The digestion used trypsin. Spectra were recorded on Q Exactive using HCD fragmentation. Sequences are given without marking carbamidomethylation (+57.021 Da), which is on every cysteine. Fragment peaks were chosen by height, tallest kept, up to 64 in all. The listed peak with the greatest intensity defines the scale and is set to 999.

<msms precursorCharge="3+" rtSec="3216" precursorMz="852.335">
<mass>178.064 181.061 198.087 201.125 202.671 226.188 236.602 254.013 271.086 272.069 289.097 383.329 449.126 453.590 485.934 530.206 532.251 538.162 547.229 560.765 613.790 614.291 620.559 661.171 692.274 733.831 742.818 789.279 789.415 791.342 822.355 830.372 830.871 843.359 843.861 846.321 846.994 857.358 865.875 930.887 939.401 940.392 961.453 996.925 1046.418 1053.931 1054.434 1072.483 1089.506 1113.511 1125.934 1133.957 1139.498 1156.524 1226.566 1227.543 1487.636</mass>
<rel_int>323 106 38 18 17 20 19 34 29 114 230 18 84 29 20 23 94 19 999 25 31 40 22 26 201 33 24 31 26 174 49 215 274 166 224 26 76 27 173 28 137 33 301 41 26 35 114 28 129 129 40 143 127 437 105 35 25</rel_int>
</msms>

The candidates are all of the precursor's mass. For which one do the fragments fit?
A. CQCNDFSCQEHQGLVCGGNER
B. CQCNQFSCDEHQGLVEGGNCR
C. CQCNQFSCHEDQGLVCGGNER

The peptide is CQCNDFSCQEHQGLVCGGNER (A).

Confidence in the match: firm, 99%
Ion assignments:
- 271.086: b2-H2O
- 272.069: b2-NH3
- 289.097: b2
- 449.126: b3
- 532.251: y5
- 613.790: y11++
- 614.291: y11++ isotope
- 661.171: b5-NH3
- 692.274: y6
- 733.831: y13-NH3++
- 789.279: b12-NH3++
- 791.342: y7
- 822.355: y14++
- 846.321: p-H2O+++
- 857.358: y15-NH3++
- 865.875: y15++
- 930.887: y16-NH3++
- 939.401: y16++
- 961.453: y9
- 996.925: y17++
- 1053.931: y18++
- 1072.483: y10-NH3
- 1089.506: y10
- 1133.957: y19++
- 1226.566: y11